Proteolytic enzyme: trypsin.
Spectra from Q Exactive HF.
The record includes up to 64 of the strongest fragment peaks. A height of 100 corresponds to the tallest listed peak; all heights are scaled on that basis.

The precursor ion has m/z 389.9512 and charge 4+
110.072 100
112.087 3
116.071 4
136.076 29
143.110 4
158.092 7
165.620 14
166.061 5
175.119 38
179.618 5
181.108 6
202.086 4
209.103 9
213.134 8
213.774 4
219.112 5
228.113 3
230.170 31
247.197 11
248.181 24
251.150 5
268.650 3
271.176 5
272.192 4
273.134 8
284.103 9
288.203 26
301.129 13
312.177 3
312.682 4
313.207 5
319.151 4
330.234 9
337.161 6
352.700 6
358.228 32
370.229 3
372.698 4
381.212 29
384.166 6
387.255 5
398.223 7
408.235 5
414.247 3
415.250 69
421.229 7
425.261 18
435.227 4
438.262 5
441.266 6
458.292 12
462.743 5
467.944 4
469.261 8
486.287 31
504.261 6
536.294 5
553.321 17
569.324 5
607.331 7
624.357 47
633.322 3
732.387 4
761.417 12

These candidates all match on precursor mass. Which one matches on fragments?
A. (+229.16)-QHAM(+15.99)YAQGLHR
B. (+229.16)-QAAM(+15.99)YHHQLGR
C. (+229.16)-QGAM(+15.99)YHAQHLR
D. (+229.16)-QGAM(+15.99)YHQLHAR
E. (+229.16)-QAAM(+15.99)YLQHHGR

C, sequence (+229.16)-QGAM(+15.99)YHAQHLR.

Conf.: 99%
Explained peaks: immonium H 110.072, immonium R-NH3 112.087, immonium Y 136.076, y1-NH3 158.092, y1 175.119, internal-HA-CO 181.108, internal-HA 209.103, y3^2+ 213.134, intact tag 230.170, internal-HL 251.150, y4-NH3^2+ 268.650, y2-NH3 271.176, internal-YH-CO 273.134, y2 288.203, internal-YH 301.129, y5^2+ 312.682, a1 330.234, internal-HAQ 337.161, b1 358.228, y6-NH3^2+ 372.698, y6^2+ 381.212, a2 387.255, b2-NH3 398.223, y3-NH3 408.235, b2 415.250, y3 425.261, a3 458.292, y7^2+ 462.743, b3-NH3 469.261, b3 486.287, y4-NH3 536.294, y4 553.321, b4-CH4SO 569.324, y5-NH3 607.331, y5 624.357, b4 633.322, b5-CH4SO 732.387, y6 761.417